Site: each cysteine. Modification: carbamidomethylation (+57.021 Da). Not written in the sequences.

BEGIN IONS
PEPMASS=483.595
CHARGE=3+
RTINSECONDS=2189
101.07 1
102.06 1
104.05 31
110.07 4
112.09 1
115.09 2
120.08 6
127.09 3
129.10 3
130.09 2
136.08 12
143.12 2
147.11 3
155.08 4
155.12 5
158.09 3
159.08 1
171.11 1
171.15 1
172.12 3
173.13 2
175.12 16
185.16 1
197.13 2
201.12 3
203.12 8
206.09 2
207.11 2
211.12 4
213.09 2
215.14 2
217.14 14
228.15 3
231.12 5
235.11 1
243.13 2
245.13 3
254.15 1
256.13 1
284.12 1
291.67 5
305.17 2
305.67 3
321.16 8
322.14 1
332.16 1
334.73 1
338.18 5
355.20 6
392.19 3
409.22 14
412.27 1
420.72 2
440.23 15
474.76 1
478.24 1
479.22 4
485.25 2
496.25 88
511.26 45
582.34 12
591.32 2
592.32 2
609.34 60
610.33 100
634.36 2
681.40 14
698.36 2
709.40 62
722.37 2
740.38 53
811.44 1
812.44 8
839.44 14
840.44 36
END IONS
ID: ARPDAVVMISAYR
How sure: 0.99
Mods: none | Formula: C63H105N19O18S | Calculated monoisotopic mass: 1447.7606 Da | Share of listed intensity explained: 91% | Cleavages seen: 10 of 12 | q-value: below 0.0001 | Taxon: Cupriavidus necator | Observed mass: 1447.763 Da
Assignments: {"104.05": "imm. M", "112.09": "imm. R-17", "136.08": "imm. Y", "143.12": "internal AV-28", "158.09": "y1-17", "159.08": "internal SA", "171.11": "internal AV", "173.13": "internal IS-28", "175.12": "y1", "201.12": "internal IS", "203.12": "internal VM-28", "207.11": "internal AY-28", "211.12": "b2-17", "213.09": "internal PD", "217.14": "internal MI-28", "228.15": "b2", "231.12": "internal VM", "235.11": "internal AY", "245.13": "internal MI", "256.13": "b5(2+)", "284.12": "internal PDA", "305.17": "y5(2+)", "305.67": "b6(2+)", "321.16": "y2-17", "322.14": "internal SAY", "332.16": "internal MIS", "338.18": "y2", "355.20": "b7(2+)", "392.19": "y3-17", "409.22": "y3", "420.72": "b8(2+)", "440.23": "b4", "478.24": "y4-18", "479.22": "y4-17", "496.25": "y4", "511.26": "b5", "582.34": "a6", "591.32": "y5-18", "592.32": "b6-18", "609.34": "y5", "610.33": "b6", "681.40": "a7", "709.40": "b7", "722.37": "y6-18", "740.38": "y6", "812.44": "a8", "839.44": "y7", "840.44": "b8"}

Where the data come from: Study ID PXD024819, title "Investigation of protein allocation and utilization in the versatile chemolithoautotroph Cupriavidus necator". The origin of the sample is Cupriavidus necator H16. The sample: strain: H16 (DSM 428); genome: GCA_000009285.2; material: whole cells; setting: chemostat steady state; medium: minimal medium, ammonium limitation (fructose carbon source); dilution rate: 0.20 per hour. Enzyme used for proteolysis: trypsin. MS instrument: Q Exactive HF | fragmentation: HCD.